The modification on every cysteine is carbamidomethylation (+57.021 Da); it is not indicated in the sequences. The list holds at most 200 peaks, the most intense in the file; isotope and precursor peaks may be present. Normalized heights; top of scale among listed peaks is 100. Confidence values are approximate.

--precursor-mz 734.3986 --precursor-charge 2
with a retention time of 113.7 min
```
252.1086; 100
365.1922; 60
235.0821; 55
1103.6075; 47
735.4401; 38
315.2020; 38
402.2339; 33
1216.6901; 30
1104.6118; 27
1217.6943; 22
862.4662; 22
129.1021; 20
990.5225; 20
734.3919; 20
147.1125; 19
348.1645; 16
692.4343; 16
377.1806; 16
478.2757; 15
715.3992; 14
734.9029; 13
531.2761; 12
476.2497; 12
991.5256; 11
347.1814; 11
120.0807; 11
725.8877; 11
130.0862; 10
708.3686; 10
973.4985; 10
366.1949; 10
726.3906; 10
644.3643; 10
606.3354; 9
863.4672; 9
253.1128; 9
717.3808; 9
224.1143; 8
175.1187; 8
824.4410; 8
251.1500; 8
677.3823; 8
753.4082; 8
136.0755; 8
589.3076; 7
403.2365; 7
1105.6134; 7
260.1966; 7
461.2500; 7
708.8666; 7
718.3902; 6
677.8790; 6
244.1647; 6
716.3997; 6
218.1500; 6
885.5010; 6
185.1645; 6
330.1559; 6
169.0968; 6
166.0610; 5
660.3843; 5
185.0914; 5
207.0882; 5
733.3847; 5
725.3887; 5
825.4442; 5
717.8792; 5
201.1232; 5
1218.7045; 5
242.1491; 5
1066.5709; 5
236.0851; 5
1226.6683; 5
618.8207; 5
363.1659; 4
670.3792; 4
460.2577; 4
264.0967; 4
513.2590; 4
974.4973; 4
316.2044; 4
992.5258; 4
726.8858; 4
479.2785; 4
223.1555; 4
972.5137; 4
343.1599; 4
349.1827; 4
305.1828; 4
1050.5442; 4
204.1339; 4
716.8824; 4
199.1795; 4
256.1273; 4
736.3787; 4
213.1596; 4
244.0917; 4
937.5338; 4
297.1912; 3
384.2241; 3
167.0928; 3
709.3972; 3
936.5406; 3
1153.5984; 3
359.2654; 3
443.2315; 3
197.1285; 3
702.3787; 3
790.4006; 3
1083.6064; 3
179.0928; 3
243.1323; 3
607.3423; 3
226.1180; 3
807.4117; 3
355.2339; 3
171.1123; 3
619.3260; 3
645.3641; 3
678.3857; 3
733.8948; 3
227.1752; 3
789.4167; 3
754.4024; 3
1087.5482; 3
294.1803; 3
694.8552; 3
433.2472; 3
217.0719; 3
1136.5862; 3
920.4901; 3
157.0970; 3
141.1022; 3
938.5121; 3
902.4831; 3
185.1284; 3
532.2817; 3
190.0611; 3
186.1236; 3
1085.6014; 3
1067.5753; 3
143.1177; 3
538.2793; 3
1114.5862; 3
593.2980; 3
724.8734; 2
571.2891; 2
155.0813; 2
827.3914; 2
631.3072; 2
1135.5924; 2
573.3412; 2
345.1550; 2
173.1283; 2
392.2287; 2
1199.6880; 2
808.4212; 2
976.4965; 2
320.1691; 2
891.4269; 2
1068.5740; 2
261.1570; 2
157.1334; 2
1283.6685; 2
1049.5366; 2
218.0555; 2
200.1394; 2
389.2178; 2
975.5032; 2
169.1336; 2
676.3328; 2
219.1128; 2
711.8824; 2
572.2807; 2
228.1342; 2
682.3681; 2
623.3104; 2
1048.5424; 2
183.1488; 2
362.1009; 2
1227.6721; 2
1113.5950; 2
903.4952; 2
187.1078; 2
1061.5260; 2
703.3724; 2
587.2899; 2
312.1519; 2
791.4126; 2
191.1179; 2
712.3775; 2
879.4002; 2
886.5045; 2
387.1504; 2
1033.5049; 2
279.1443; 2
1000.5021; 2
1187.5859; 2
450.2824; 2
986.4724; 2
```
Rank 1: NHLLQFALESPAK [near certain]
Precursor error: -3.8 ppm
Share of listed intensity explained: 67%
Bond coverage: 12 of 12
Precursor neutral mass: 1466.783 Da
Stretches of unproven order: none
Annotated peaks:
* 120.08 = Imm-F
* 129.10 = y1-H2O
* 130.09 = y1-NH3
* 141.10 = internal PA-CO
* 147.11 = y1
* 157.10 = internal SP-CO
* 157.13 = internal AL-CO
* 169.10 = internal PA
* 185.09 = internal SP
* 185.13 = internal AL
* 191.12 = internal FA-CO
* 199.18 = internal LL-CO
* 200.14 = y2-H2O
* 201.12 = y2-NH3
* 218.15 = y2
* 219.11 = internal FA
* 223.16 = internal HL-CO
* 224.11 = a2
* 227.18 = internal LL
* 235.08 = b2-NH3
* 236.09 = b2-NH3 M+1
* 242.15 = internal LQ
* 243.13 = internal LE
* 251.15 = internal HL
* 252.11 = b2
* 253.11 = b2 M+1
* 256.13 = internal SPA
* 297.19 = y3-H2O
* 315.20 = y3
* 316.20 = y3 M+1
* 347.18 = b3-H2O
* 348.16 = b3-NH3
* 355.23 = internal LLQ
* 365.19 = b3
* 366.19 = b3 M+1
* 384.22 = y4-H2O
* 389.22 = internal LQF
* 402.23 = y4
* 403.24 = y4 M+1
* 450.28 = a4
* 460.26 = internal LQFA
* 461.25 = b4-NH3
* 478.28 = b4
* 479.28 = b4 M+1
* 531.28 = y5
* 532.28 = y5 M+1
* 589.31 = b5-NH3
* 606.34 = b5
* 607.34 = b5 M+1
* 644.36 = y6
* 645.36 = y6 M+1
* 677.38 = y12++
* 677.88 = y12++ M+1
* 678.39 = y12++ M+2
* 715.40 = y7
* 716.40 = y7 M+1
* 725.39 = p-H2O++
* 725.89 = p-NH3++
* 726.39 = p-NH3++ M+1
* 726.89 = p-NH3++ M+2
* 736.38 = b6-NH3
* 753.41 = b6
* 807.41 = b7-NH3
* 808.42 = b7-NH3 M+1
* 824.44 = b7
* 825.44 = b7 M+1
* 862.47 = y8
* 863.47 = y8 M+1
* 920.49 = b8-NH3
* 972.51 = y9-H2O
* 973.50 = y9-NH3
* 974.50 = y9-NH3 M+1
* 975.50 = y9-NH3 M+2
* 990.52 = y9
* 991.53 = y9 M+1
* 992.53 = y9 M+2
* 1049.54 = b9-NH3
* 1066.57 = b9
* 1067.58 = b9 M+1
* 1068.57 = b9 M+2
* 1085.60 = y10-H2O
* 1103.61 = y10
* 1104.61 = y10 M+1
* 1105.61 = y10 M+2
* 1135.59 = b10-H2O
* 1136.59 = b10-H2O M+1
* 1153.60 = b10
* 1216.69 = y11
* 1217.69 = y11 M+1
* 1218.70 = y11 M+2

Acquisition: Organism(s): Homo sapiens. The sample: run type: fraction series; strain: HEK293; material: cells; dose: 250 µg peptide; fraction: 05. Digestion was done with trypsin. Fragmented by HCD.